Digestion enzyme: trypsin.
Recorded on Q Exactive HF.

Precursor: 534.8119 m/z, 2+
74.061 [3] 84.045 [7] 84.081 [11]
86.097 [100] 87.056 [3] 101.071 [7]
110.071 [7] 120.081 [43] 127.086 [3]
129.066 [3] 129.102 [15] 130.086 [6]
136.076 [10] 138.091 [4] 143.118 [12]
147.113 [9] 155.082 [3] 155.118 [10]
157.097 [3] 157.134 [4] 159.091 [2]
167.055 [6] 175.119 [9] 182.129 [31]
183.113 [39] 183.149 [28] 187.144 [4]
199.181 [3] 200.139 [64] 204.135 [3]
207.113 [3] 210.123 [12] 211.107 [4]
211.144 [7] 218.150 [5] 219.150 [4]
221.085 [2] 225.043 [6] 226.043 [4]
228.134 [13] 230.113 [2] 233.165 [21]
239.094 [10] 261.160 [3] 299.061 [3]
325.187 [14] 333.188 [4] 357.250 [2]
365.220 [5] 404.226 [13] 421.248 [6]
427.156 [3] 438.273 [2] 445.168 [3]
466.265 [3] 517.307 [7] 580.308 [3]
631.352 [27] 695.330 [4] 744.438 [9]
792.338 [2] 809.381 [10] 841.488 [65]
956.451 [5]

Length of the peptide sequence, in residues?
10 residues in total.

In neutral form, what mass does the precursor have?
1067.609 Da, found by subtracting 1.00728 from the m/z and multiplying the difference by 2.

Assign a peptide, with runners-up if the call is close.
QVPINIAGTR [0.99]

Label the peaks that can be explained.
imm T (74.061), imm Q-NH3 (84.045), imm L/I (86.097), imm N (87.056), a1 (101.071), int AG (129.066), y1 (175.119), int PI-CO (183.149), a2 (200.139), b2-H2O (210.123), b2-NH3 (211.107), int PI (211.144), b2 (228.134), int AGT (230.113), b3 (325.187), y3 (333.188), y4 (404.226), y8 2+ (421.248), b4 (438.273), y5 (517.307), y6 (631.352), y7 (744.438), y8 (841.488)
Probable second peptide in the scan: IFNDNTFAK, charge 2, m/z 535.27; its peaks: y1 (147.113), y2 (218.150), b2 (261.160), y3 (365.220), y4 (466.265), y5 (580.308), y7 (809.381), y8 (956.451)